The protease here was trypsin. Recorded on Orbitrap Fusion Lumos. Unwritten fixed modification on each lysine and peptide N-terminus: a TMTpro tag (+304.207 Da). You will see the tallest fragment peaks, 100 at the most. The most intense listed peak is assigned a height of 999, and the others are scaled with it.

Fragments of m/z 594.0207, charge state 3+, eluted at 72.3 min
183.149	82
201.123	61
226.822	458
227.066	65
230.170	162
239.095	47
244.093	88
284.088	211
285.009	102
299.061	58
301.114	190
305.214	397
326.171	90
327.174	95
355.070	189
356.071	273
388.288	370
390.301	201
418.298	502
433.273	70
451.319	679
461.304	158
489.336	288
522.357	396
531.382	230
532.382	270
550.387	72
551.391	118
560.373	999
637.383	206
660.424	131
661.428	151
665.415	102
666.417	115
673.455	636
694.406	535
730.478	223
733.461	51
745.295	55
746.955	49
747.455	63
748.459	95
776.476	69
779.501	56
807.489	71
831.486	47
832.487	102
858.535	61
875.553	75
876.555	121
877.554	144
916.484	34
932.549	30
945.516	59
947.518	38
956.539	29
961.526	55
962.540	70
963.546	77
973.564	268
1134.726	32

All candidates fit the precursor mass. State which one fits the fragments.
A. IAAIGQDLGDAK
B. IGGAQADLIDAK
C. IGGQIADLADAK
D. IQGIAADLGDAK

Option A. Ion matches (b and y): 12 for A, 4 for B, 4 for C and 8 for D.

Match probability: 99%
Fragment ions: QD internal (244.093); GQD internal (301.114); intact tag (305.214); a1 (390.301); b1 (418.298); y1 (451.319); b2 (489.336); y2 (522.357); a3 (532.382); b3 (560.373); y3 (637.383); b4 (673.455); y4 (694.406); b5 (730.478); y5 (807.489); b6 (858.535); b7-17 (956.539); b7 (973.564)